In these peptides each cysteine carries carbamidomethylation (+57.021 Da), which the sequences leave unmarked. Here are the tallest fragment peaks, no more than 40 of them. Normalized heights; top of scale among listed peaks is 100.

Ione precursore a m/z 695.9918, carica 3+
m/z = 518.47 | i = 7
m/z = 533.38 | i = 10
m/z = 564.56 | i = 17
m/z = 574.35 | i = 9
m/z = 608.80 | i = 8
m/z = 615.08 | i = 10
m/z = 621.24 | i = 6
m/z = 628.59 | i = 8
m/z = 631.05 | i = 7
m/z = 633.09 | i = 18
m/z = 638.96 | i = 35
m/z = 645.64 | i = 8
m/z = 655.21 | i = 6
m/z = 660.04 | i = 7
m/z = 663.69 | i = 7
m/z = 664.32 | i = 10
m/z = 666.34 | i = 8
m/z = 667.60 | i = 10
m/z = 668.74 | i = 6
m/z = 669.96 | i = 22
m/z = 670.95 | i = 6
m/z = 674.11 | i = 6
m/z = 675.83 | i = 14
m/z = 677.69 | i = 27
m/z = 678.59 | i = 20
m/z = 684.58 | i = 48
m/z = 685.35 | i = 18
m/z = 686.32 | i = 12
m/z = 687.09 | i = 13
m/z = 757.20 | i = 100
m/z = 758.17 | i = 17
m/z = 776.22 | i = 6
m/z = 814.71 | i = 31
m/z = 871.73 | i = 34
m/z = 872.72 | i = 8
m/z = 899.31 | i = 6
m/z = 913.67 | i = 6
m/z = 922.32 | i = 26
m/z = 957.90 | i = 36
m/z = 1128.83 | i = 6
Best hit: ATATNDPCKPQNGNVLDDR - 99%
Mods: only the fixed ones
Molecular formula: C83H136N28O33S
Calculated mass: 2084.9545 Da
Matched intensity: 46%
Taxon: Selaginella moellendorffii
Measured neutral mass: 2084.954 Da
Stretches of unproven order: A1-T2, P7-C8, P10-R19
Annotated peaks:
m/z = 518.47 | i = 7 | id = ?
m/z = 533.38 | i = 10 | id = ?
m/z = 564.56 | i = 17 | id = y10^2+
m/z = 574.35 | i = 9 | id = b6
m/z = 608.80 | i = 8 | id = ?
m/z = 615.08 | i = 10 | id = y16^3+
m/z = 621.24 | i = 6 | id = ?
m/z = 628.59 | i = 8 | id = y11^2+
m/z = 631.05 | i = 7 | id = ?
m/z = 633.09 | i = 18 | id = ?
m/z = 638.96 | i = 35 | id = y17^3+
m/z = 645.64 | i = 8 | id = ?
m/z = 655.21 | i = 6 | id = ?
m/z = 660.04 | i = 7 | id = ?
m/z = 663.69 | i = 7 | id = ?
m/z = 664.32 | i = 10 | id = ?
m/z = 666.34 | i = 8 | id = ?
m/z = 667.60 | i = 10 | id = ?
m/z = 668.74 | i = 6 | id = ?
m/z = 669.96 | i = 22 | id = ?
m/z = 670.95 | i = 6 | id = ?
m/z = 674.11 | i = 6 | id = ?
m/z = 675.83 | i = 14 | id = ?
m/z = 677.69 | i = 27 | id = ?
m/z = 678.59 | i = 20 | id = ?
m/z = 684.58 | i = 48 | id = ?
m/z = 685.35 | i = 18 | id = ?
m/z = 686.32 | i = 12 | id = ?
m/z = 687.09 | i = 13 | id = ?
m/z = 757.20 | i = 100 | id = y13^2+
m/z = 758.17 | i = 17 | id = ?
m/z = 776.22 | i = 6 | id = ?
m/z = 814.71 | i = 31 | id = y14^2+
m/z = 871.73 | i = 34 | id = y15^2+
m/z = 872.72 | i = 8 | id = ?
m/z = 899.31 | i = 6 | id = ?
m/z = 913.67 | i = 6 | id = ?
m/z = 922.32 | i = 26 | id = y16^2+
m/z = 957.90 | i = 36 | id = y17^2+
m/z = 1128.83 | i = 6 | id = ?

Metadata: Species sampled: Selaginella moellendorffii. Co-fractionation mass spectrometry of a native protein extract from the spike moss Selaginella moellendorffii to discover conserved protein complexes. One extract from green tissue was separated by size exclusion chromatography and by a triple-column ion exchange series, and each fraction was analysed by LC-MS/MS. Experimental condition: run type: fraction series; material: green tissue; extract: native protein extract, size exclusion chromatography; fraction: SEC fraction 30. Peptides were generated by digestion with trypsin. The instrument used was Orbitrap Fusion Lumos. Fragment masses are of low resolution, good to about 0.5 m/z.